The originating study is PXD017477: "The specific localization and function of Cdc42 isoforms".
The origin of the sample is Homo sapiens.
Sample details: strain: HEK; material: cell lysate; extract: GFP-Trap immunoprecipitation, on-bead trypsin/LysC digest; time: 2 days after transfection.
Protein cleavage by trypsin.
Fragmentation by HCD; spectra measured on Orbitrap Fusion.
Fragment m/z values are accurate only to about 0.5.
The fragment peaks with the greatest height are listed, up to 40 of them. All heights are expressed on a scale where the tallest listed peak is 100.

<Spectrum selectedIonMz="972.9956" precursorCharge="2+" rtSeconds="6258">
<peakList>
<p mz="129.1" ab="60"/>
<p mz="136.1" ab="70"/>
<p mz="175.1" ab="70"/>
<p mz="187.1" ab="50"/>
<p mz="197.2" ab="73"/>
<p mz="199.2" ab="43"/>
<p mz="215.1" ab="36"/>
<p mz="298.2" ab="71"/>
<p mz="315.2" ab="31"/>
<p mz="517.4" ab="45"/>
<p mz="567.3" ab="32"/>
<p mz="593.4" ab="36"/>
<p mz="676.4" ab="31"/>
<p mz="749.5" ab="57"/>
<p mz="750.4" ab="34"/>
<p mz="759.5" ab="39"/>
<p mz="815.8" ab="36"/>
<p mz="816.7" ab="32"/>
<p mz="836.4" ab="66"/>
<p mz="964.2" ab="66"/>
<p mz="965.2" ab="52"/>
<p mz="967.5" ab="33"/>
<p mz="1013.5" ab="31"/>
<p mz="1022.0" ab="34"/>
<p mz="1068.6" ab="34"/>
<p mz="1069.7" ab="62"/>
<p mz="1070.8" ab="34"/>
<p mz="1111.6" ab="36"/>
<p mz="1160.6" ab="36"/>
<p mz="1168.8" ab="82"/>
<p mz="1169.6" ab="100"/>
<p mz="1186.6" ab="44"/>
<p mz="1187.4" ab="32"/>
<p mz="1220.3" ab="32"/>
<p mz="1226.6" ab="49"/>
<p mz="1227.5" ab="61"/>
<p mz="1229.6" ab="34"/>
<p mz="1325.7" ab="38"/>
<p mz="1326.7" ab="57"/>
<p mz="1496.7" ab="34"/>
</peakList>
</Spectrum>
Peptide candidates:
- ANEVEQMIRDLEASIAR - 0.90
Elemental formula: C80H137N25O29S
Bond coverage: 4 of 16
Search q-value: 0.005
Species: Homo sapiens
Observed mass: 1943.977 Da
Annotation: 175.1 y1, 298.2 b3-NH3, 315.2 b3, 517.4 y5, 759.5 y7, 815.8 y14^2, 964.2 prec-H2O^2, 1186.6 b10, 1187.4 b10+i